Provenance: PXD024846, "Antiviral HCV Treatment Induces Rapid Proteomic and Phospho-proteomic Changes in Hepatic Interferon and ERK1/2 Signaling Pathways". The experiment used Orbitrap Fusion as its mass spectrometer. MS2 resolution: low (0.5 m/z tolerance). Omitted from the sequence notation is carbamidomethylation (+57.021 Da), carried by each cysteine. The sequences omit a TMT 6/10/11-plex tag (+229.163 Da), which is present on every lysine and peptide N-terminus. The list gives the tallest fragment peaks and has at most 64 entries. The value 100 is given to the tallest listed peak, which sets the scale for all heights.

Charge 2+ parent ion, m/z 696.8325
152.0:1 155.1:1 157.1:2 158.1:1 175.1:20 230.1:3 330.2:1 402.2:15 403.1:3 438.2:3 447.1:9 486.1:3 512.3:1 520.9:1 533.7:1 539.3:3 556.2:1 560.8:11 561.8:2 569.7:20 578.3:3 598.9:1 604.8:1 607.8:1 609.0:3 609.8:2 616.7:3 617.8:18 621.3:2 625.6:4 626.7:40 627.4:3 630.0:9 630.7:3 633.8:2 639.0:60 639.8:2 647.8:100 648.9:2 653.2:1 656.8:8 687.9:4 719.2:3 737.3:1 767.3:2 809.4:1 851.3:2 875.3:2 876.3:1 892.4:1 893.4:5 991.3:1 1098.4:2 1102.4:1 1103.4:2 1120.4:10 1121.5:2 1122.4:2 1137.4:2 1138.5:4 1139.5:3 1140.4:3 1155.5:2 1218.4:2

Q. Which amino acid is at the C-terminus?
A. Residue: arginine (R).

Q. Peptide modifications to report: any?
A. Yes; phosphorylation on T6.

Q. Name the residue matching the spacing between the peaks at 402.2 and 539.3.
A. The distance between the peaks is 137.1, which fits the residue mass of histidine (H), 137.1.

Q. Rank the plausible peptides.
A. GDHNRT[Phospho]LDR, 99%

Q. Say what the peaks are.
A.
| m/z | ion |
|---|---|
| 175.1 | y1 |
| 402.2 | b2 |
| 447.1 | y7-H3PO4^2+ or b6-H3PO4^2+ |
| 486.1 | y4-H3PO4 |
| 539.3 | b3 |
| 560.8 | b8-H3PO4^2+ |
| 647.8 | precursor-H3PO4^2+ |
| 687.9 | precursor-H2O^2+ |
| 892.4 | b6-H3PO4 |
| 893.4 | y7-H3PO4 |
| 1120.4 | b8-H3PO4 |
| 1121.5 | b8-H3PO4 13C |
| 1218.4 | b8 |

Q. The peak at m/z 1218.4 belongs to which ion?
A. What appears at m/z 1218.4 is b8, namely the first 8 residues (GDHNRTLD), charge 1+.

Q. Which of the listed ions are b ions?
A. b2, b3 and b8.

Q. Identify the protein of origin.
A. Catenin delta-1 (CTNND1, O60716), residues 911 to 919.

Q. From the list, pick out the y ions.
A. y1.